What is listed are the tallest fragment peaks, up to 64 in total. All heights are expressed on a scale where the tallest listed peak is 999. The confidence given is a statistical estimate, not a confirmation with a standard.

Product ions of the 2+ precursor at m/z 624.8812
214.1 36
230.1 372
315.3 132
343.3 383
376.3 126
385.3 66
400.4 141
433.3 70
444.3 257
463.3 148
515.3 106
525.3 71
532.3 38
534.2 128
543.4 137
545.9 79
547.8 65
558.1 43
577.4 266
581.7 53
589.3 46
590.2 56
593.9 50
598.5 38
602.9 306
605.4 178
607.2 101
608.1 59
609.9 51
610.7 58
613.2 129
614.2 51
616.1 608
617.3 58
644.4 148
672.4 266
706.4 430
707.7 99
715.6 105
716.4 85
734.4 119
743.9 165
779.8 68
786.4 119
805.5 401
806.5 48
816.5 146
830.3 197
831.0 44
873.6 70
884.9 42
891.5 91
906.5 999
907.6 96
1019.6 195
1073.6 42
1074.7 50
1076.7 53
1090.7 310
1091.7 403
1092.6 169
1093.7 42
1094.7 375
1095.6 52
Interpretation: [TMT6plex]-ITAEATGK[TMT6plex]
Match confidence: moderate
Close rivals: [TMT6plex]-ITVENSK[TMT6plex] (very low); [TMT6plex]-LTAEATGK[TMT6plex] (very low)
Fragment annotation under the best match: {"y1": 376.3, "y2": 433.3, "y3": 534.2, "y4": 605.4, "y5": 734.4, "y6": 805.5, "y7": 906.5, "b1": 343.3, "b2": 444.3, "b3": 515.3, "b4": 644.4, "b5": 715.6, "b6": 816.5, "b7": 873.6, "a1": 315.3, "precursor-H2O^2+": 616.1, "y6 isotope": 806.5, "y7 isotope": 907.6}

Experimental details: Biological source: Homo sapiens. Experimental condition: fraction: 5. The sample was digested using trypsin. Mass spectrometer: Orbitrap Fusion Lumos. Fragmentation method: CID. Expect fragment mass errors of up to 0.5 m/z.